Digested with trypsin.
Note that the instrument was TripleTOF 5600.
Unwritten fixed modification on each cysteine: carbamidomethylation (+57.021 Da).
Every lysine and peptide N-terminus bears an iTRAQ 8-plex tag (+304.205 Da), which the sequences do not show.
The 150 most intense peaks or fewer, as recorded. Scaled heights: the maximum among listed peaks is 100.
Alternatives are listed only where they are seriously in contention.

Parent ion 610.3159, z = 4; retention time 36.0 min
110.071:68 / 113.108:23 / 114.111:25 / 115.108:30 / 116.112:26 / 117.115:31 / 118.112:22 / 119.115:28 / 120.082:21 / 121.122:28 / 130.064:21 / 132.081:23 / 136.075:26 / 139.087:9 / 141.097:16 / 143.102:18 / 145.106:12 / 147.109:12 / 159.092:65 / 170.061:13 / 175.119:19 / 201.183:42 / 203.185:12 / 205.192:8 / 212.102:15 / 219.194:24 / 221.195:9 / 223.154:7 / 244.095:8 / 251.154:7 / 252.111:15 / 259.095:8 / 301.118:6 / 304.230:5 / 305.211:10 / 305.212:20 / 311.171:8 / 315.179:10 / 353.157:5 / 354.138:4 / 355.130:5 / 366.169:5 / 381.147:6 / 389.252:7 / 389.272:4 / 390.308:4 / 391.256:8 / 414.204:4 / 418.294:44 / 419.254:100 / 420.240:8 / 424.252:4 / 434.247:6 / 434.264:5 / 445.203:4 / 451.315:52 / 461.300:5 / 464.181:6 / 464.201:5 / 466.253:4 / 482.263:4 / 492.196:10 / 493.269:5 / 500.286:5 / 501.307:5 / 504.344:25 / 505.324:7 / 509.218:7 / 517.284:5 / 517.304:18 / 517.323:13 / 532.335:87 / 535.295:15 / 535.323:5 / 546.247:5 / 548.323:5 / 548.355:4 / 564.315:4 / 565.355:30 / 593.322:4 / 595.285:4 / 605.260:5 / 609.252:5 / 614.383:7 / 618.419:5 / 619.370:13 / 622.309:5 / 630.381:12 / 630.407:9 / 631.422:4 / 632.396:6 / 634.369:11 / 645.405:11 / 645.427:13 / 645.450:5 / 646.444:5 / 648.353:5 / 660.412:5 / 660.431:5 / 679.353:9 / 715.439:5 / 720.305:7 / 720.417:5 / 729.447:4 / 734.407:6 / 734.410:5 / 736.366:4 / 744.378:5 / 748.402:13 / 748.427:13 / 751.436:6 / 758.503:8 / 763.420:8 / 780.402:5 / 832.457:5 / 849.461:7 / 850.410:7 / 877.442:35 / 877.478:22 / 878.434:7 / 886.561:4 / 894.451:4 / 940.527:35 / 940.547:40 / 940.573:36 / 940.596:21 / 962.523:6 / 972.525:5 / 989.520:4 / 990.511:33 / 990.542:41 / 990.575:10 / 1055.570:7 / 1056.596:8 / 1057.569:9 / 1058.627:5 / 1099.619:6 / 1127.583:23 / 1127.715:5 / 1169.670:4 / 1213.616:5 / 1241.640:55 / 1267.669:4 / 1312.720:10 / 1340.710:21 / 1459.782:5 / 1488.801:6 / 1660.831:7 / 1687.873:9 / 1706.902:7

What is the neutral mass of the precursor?
Multiplying (m/z − 1.00728) by 4 gives a neutral mass of 2437.234 Da.

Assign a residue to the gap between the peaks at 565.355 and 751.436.
The spacing of 186.081 matches tryptophan (W), whose residue mass is 186.079.

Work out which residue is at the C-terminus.
Lysine, written K.

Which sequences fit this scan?
LSNEELHNVFAEWNK (confident)

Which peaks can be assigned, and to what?
110.071 immonium H, 159.092 immonium W, 1241.640 b8, 451.315 y1, 418.294 b1, 990.542 b6, 877.442 b5, 117.115 reporter, 115.108 reporter, 565.355 y2, 121.122 reporter, 119.115 reporter, 116.112 reporter, 114.111 reporter, 113.108 reporter, 1127.583 b7, 118.112 reporter, 1340.710 b9, 748.402 b4, 619.370 b3, 305.211 intact tag, 1687.873 b12, 849.461 a5, 505.324 b2, 751.436 y3, 734.407 y3-NH3, 744.378 b10^2, 720.417 a4, 972.525 b6-H2O, 548.323 y2-NH3
Likely interfering peptide: NLILQGDAHIDPNVLQLTR, 4+, precursor 609.34. Ions: 175.119 y1, 517.304 y4, 532.335 b2, 758.503 b4, 886.561 b5, 940.547 y8